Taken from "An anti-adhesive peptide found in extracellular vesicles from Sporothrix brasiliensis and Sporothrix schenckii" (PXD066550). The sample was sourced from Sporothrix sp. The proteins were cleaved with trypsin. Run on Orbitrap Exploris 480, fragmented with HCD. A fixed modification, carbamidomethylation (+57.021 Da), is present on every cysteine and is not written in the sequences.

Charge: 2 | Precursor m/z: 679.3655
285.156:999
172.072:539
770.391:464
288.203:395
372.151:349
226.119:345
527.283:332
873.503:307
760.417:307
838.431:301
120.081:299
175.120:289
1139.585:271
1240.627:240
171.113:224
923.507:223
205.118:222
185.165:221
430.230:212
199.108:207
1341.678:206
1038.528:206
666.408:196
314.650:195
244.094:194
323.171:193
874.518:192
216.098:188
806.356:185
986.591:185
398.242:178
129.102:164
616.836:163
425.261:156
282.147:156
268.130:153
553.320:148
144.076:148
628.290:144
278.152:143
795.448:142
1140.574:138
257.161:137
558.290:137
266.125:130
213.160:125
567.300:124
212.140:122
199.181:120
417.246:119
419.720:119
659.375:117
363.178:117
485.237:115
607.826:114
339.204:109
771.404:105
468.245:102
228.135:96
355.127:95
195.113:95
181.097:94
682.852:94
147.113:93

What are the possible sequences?
NEQLLTELAQAK [0.90]

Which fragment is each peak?
- y1-18, 129.102
- y1, 147.113
- a2, 216.098
- b2, 244.094
- b3-17, 355.127
- b3, 372.151
- y4, 417.246
- b4, 485.237
- y6, 659.375
- y7, 760.417
- y8, 873.503
- y9, 986.591
- b10, 1140.574
Probable second peptide in the scan: NGLLVPTTTTDQELQHLR/3 at m/z 679.37, with b2 172.072, y1 175.120, b3 285.156, y2 288.203, b4 398.242, y3 425.261, y4 553.320, y5 666.408, y6 795.448, y7 923.507, y8 1038.528, y9 1139.585, y10 1240.627, y11 1341.678